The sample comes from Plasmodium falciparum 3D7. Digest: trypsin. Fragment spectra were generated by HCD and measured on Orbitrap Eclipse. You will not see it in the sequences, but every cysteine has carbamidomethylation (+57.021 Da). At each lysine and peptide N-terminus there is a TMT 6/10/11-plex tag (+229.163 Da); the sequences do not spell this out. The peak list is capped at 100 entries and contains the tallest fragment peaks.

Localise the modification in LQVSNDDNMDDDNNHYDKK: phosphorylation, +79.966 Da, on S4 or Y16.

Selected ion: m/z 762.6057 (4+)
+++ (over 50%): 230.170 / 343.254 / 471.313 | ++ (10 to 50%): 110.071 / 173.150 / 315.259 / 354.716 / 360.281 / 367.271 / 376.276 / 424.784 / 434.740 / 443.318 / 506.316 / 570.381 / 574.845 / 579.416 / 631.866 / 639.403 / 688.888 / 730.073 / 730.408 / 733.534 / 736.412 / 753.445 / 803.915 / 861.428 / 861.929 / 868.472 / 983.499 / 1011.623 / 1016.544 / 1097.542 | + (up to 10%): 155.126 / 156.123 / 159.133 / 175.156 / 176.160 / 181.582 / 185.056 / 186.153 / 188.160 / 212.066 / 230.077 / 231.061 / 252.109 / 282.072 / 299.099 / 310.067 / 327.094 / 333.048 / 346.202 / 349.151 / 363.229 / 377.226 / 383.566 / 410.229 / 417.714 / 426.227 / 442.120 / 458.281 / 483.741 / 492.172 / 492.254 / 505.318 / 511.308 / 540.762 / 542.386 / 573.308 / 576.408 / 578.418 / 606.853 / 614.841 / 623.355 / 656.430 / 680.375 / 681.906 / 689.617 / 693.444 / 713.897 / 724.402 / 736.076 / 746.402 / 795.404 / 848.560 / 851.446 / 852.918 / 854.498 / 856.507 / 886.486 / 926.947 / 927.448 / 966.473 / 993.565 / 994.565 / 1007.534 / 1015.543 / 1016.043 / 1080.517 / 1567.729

The site of modification is S4; the peptide is LQVS(+79.97)NDDNMDDDNNHYDKK. Modification at S4 explains y4²⁺ at 506.316, y5²⁺ at 574.845 and y10²⁺ at 861.428; modification at Y16 does not.

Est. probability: 0.99
Assignments: 376.276 = y1, 733.534 = y2, 367.271 = y2²⁺, 848.560 = y3, 424.784 = y3²⁺, 1011.623 = y4, 506.316 = y4²⁺, 574.845 = y5²⁺, 383.566 = y5³⁺, 631.866 = y6²⁺, 688.888 = y7²⁺, 746.402 = y8²⁺, 803.915 = y9²⁺, 861.428 = y10²⁺, 926.947 = y11²⁺, 343.254 = b1, 471.313 = b2, 570.381 = b3, 623.355 = y6-NH3²⁺, 680.375 = y7-NH3²⁺, 795.404 = y9-NH3²⁺, 852.918 = y10-NH3²⁺, 639.403 = b4-H3PO4, 753.445 = b5-H3PO4, 868.472 = b6-H3PO4, 983.499 = b7-H3PO4, 1097.542 = b8-H3PO4, 315.259 = a1, 443.318 = a2, 542.386 = a3, 230.077 = ND internal, 231.061 = DD internal, 252.109 = NH internal, 110.071 = immonium H, 230.170 = cleaved tag, 861.929 = y10²⁺ isotope, 927.448 = y11²⁺ isotope